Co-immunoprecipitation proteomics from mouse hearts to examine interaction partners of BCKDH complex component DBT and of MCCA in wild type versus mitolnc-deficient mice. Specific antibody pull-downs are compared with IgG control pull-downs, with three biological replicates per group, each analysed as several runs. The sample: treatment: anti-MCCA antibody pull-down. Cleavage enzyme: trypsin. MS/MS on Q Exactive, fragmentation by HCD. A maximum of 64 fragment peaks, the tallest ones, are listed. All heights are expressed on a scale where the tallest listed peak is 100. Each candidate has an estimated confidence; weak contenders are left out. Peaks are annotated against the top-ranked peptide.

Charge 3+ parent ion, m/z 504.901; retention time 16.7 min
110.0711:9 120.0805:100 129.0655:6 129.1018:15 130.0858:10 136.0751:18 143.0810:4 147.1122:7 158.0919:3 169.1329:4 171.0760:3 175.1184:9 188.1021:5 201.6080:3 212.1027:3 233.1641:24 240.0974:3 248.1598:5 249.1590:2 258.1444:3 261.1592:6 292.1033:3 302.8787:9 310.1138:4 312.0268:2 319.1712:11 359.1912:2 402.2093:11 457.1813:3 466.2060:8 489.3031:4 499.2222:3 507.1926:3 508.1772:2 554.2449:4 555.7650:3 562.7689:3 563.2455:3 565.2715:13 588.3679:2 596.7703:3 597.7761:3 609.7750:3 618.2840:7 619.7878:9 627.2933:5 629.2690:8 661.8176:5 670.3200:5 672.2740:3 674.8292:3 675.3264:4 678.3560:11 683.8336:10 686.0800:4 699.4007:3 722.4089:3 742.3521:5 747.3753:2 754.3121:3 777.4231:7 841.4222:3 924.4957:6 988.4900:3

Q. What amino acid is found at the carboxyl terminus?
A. R = arginine.

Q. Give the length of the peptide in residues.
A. A total of 13 residues.

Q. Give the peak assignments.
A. immonium H at 110.07 | immonium F at 120.08 | immonium Y at 136.08 | y1-17 at 158.09 | y1 at 175.12 | a2 at 188.10 | int(GDH) at 310.11 | y3 at 319.17 | y4-64 at 402.21 | int(GDHF) at 457.18 | y4 at 466.21 | parent-17^3 at 499.22 | b5-18 at 507.19 | b5-17 at 508.18 | y5-64 at 565.27 | y5 at 629.27 | b6 at 672.27 | y6-64 at 678.36 | y6 at 742.35 | b7-17 at 754.31 | y7-64 at 777.42 | y7 at 841.42 | y8-64 at 924.50 | y8 at 988.49

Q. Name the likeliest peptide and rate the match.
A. NTGDHFVLYM[Oxidation]GSR (very high, 99%)

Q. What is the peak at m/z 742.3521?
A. The peak at m/z 742.3521 is the ion y6, which here means the last 6 residues (LYMGSR), charge 1+.